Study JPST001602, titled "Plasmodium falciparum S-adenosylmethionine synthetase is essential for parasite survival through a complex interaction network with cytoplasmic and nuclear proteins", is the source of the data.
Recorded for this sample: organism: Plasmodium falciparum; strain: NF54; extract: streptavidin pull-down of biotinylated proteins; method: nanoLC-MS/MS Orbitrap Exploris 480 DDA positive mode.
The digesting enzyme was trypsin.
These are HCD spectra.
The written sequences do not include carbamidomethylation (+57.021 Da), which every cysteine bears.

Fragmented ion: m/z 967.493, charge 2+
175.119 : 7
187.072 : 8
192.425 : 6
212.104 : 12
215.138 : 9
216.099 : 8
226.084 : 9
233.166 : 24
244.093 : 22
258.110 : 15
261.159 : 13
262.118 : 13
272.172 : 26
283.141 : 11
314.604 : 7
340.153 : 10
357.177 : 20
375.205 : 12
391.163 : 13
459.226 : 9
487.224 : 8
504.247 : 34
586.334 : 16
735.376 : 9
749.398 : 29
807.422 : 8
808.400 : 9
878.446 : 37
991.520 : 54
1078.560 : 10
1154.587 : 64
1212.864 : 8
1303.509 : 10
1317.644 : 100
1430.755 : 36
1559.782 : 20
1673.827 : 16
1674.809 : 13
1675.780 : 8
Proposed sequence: IFNELYYLEYSNIPR
Match probability: 0.99
Matched intensity: 78%; Measured neutral mass: 1932.971 Da; Order taken from the database: I1-F2, S11-I13
Labelled peaks: y1 at 175.12, int. NE-CO at 216.10, int. NE-H2O at 226.08, a2 at 233.17, int. NE at 244.09, b2 at 261.16, int. FN at 262.12, y2 at 272.17, int. NEL at 357.18, b3 at 375.21, int. FNE at 391.16, b4-NH3 at 487.22, b4 at 504.25, y5 at 586.33, y6 at 749.40, y7 at 878.45, y8 at 991.52, y9 at 1154.59, y10 at 1317.64, y11 at 1430.76, y12 at 1559.78, y13 at 1673.83